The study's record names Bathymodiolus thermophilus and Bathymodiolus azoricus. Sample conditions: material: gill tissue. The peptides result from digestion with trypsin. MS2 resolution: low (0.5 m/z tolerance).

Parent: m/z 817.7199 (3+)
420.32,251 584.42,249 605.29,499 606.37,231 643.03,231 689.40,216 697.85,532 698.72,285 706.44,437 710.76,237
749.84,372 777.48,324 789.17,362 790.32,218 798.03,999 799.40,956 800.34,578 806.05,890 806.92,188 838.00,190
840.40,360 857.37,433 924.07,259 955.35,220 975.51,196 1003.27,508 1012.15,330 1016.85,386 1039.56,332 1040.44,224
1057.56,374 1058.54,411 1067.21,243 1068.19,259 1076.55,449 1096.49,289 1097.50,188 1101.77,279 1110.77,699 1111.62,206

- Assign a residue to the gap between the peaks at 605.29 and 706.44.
  A difference of 101.15 is observed; it matches threonine (T), residue mass 101.05.

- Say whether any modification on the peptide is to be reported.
  Affirmative: oxidation on M16.

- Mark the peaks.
  420.32 → y4
605.29 → y6
706.44 → y7
777.48 → y8
1096.49 → y11
584.42 → y12^2+
697.85 → y14^2+
798.03 → y16^2+
955.35 → y19^2+
1012.15 → y20^2+
1076.55 → y21^2+
857.37 → b8
1057.56 → b10
643.03 → b12^2+
838.00 → b16^2+
924.07 → b18^2+
1016.85 → b20^2+
1067.21 → b21^2+
1110.77 → b22^2+
840.40 → b8-NH3
1039.56 → b10-H2O
1101.77 → b22-H2O^2+
606.37 → y6 isotope
1040.44 → b10-H2O isotope
1097.50 → y11 isotope

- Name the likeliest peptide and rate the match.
  DALENSNITVNIADGM[Oxidation]ATGQTSGR, very strong